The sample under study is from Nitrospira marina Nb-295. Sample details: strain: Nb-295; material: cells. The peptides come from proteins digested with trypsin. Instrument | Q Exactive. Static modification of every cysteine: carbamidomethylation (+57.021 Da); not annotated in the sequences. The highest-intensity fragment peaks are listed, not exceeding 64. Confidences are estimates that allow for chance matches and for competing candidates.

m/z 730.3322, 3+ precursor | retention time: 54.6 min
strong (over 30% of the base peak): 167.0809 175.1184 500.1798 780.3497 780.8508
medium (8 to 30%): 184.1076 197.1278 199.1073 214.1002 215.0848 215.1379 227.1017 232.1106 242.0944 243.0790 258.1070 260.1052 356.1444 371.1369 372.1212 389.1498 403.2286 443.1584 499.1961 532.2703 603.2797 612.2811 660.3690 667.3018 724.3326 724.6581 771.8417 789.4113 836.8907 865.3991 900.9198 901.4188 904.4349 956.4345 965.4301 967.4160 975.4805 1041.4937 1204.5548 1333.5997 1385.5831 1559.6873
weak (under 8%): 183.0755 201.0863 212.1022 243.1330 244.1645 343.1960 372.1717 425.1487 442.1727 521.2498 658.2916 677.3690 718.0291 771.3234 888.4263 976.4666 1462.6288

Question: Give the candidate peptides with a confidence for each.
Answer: {"QMEAGLPEEYHDEKELDR": "near certain"}

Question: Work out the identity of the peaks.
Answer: 175.1184 is y1, 183.0755 is internal EA-H2O, 199.1073 is internal PE-CO, 201.0863 is internal EA, 215.1379 is internal EL-CO, 227.1017 is internal PE, 232.1106 is a2, 242.0944 is b2-H2O, 243.0790 is b2-NH3, 243.1330 is internal EL, 258.1070 is internal EAG, 260.1052 is b2, 356.1444 is internal PEE, 371.1369 is b3-H2O, 372.1212 is b3-NH3, 389.1498 is b3, 403.2286 is y3, 442.1727 is b4-H2O, 443.1584 is b4-NH3, 499.1961 is b5-H2O, 500.1798 is b5-NH3, 521.2498 is y8++, 532.2703 is y4, 612.2811 is b6-H2O, 658.2916 is y10-H2O++, 660.3690 is y5, 667.3018 is y10++, 724.3326 is prec-H2O+++, 724.6581 is prec-NH3+++, 771.8417 is y12-NH3++, 780.3497 is y12++, 780.8508 is y12++ iso1, 789.4113 is y6, 836.8907 is y13++, 865.3991 is y14++, 900.9198 is y15++, 901.4188 is y15++ iso1, 904.4349 is y7, 956.4345 is y16-H2O++, 967.4160 is b9-H2O, 1041.4937 is y8, 1204.5548 is y9, 1333.5997 is y10, 1462.6288 is y11, 1559.6873 is y12

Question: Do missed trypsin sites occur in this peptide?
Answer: 1; cleavage was missed after K14.

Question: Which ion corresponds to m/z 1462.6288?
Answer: m/z 1462.6288 is labelled y11, which refers to the last 11 residues (EEYHDEKELDR), charge 1+.